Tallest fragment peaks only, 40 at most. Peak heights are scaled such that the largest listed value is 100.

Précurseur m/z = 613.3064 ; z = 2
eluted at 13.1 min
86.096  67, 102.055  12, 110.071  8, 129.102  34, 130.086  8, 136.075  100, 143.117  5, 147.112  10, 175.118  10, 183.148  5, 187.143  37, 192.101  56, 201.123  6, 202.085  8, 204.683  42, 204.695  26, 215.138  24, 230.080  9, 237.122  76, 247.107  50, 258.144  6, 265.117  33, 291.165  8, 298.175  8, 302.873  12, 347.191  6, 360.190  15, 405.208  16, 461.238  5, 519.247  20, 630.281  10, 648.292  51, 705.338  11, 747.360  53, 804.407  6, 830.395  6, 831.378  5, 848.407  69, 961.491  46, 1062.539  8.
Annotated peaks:
147.112 → y1
291.165 → y3
405.208 → y4
519.247 → y5
648.292 → y6
747.360 → y7
848.407 → y8
961.491 → y9
1062.539 → y10
265.117 → b2
129.102 → y1-H2O
130.086 → y1-NH3
630.281 → y6-H2O
830.395 → y8-H2O
831.378 → y8-NH3
247.107 → b2-H2O
360.190 → b3-H2O
461.238 → b4-H2O
237.122 → a2
187.143 → internal TL-CO
201.123 → internal TV
215.138 → internal TL
86.096 → L/I immonium
102.055 → E immonium
136.075 → Y immonium
Proposed peptide: YTLTVENNSGK
Confidence in the match: very high, 99%
Mods: none | Precursor mass error: -0.3 ppm | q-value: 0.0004 | Protein match: Titin (Ttn, A2ASS6) | Position in protein: 30215-30225 | Organism: Mus musculus | Order not fixed by the main ion series: S9-G10

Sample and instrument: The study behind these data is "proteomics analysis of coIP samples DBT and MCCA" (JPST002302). The sample comes from Mus musculus. Sample conditions: treatment: anti-DBT antibody pull-down. Proteins were subjected to digestion with trypsin. Instrument: Q Exactive (fragmentation by HCD).